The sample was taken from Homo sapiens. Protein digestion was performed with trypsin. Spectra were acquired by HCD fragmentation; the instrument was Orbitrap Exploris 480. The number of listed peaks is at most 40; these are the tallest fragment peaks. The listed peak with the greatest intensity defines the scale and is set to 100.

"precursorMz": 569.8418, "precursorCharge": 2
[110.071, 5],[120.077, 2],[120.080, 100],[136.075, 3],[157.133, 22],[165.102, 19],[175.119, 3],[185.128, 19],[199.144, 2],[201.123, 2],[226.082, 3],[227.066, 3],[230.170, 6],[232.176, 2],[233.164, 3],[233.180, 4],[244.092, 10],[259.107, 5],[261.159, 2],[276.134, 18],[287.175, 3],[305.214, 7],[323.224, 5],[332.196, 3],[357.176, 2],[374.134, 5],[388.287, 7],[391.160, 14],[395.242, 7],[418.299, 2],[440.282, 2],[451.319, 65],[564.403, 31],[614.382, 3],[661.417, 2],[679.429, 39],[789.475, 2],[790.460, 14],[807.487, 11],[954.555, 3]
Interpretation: ALFQDIK[TMTpro] (secure, 98%)
Modified residues: a TMTpro tag on K7
Theoretical neutral mass: 1137.6718 Da
Precursor mass error: -2.5 ppm
Explained intensity: 82%
Cleavages seen: 5 of 6
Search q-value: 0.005
Source protein: Ferritin light chain (FTL, P02792)
Protein positions: 77-83
Measured neutral mass: 1137.669 Da
Matched peaks: imm. F at 120.080, a2 at 157.133, b2 at 185.128, int(LF-CO) at 233.164, int(QD) at 244.092, int(LF) at 261.159, int(FQ) at 276.134, cleaved tag at 305.214, b3 at 332.196, int(QDI) at 357.176, int(FQD) at 391.160, y4-H2O(2+) at 395.242, y1 at 451.319, y2 at 564.403, y3-H2O at 661.417, y3 at 679.429, y4-H2O at 789.475, y4-NH3 at 790.460, y4 at 807.487, y5 at 954.555